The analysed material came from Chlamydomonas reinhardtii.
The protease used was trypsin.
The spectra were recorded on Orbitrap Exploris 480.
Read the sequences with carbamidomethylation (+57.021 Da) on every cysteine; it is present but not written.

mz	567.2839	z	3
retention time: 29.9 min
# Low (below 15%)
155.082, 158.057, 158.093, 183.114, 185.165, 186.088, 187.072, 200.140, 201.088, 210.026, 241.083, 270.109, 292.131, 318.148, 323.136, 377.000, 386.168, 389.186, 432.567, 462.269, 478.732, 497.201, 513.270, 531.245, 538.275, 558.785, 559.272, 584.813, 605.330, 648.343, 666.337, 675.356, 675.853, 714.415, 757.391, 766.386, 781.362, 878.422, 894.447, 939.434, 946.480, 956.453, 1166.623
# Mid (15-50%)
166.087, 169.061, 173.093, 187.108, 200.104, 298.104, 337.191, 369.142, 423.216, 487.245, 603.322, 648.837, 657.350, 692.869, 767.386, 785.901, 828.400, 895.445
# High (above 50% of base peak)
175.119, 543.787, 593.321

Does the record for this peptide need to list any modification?
No, nothing to report.

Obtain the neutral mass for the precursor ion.
The value is 1698.830 Da, the product of (m/z − 1.00728) and 3.

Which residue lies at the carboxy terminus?
Arginine [R].

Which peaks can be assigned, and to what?
175.12 y1 | 337.19 y5++ | 423.22 y7++ | 487.25 y8++ | 543.79 y9++ | 593.32 y10++ | 657.35 y11++ | 692.87 y12++ | 757.39 y13++ | 785.90 y14++ | 187.07 b2 | 158.09 y1-NH3 | 828.40 y7-NH3 | 956.45 y8-NH3 | 478.73 y8-NH3++ | 584.81 y10-NH3++ | 648.34 y11-H2O++ | 648.84 y11-NH3++ | 169.06 b2-H2O | 298.10 b3-H2O | 369.14 b4-H2O | 497.20 b5-H2O | 173.09 int. EA-CO | 186.09 int. QG | 200.10 int. AQ | 201.09 int. EA | 386.17 int. GEAQ

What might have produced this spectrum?
EGEAQVIQGDREVNR
How sure: 0.99

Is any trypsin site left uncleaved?
Missed sites: 1, after R11.

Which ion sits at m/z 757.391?
The peak at m/z 757.391 belongs to y13++, i.e. the last 13 residues (EAQVIQGDREVNR), charge 2+.

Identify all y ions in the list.
y1, y5, y7, y8, y9, y10, y11, y12, y13 and y14.